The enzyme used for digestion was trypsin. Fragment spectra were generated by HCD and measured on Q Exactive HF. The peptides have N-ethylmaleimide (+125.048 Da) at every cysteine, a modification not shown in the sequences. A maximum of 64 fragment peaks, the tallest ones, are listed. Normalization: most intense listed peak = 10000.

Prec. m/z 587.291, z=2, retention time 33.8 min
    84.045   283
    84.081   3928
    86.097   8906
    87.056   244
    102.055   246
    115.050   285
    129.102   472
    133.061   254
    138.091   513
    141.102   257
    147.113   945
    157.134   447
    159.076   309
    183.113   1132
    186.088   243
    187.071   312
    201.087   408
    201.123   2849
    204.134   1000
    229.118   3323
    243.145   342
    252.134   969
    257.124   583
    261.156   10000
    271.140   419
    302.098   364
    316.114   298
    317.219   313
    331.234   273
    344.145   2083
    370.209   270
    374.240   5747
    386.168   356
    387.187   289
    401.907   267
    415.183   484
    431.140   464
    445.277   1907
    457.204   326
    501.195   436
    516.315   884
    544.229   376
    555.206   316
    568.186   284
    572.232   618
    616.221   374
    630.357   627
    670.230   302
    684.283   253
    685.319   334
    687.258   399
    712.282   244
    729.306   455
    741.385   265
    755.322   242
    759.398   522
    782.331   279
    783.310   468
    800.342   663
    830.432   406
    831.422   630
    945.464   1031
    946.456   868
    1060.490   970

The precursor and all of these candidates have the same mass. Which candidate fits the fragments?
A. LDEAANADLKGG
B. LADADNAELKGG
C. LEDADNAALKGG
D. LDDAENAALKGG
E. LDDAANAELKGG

Candidate D.

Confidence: 99%
Annotation: y3 = 261.156, imm. L/I = 86.097, y4 = 374.240, imm. K-17 = 84.081, b2 = 229.118, a2 = 201.123, b3 = 344.145, y5 = 445.277, y10 = 945.464, y11 = 1060.490, y6 = 516.315, b8 = 800.342, y7 = 630.357, int(NAA) = 257.124, y8 = 759.398, b4 = 415.183, b8-17 = 783.310, int(DDAE) = 431.140, b7 = 729.306, int(AE) = 201.087, y9 = 830.432, b5 = 544.229, int(DDA) = 302.098, int(AENA) = 386.168, y3-18 = 243.145, int(DA) = 187.071, int(DA-28) = 159.076, int(DAE) = 316.114, a4 = 387.187, y2-18 = 115.050, imm. E-18 = 84.045, b8-18 = 782.331, int(NAAL) = 370.209, y8-18 = 741.385, y2 = 133.061, imm. E = 102.055, imm. N = 87.056, b7-17 = 712.282, int(NA) = 186.088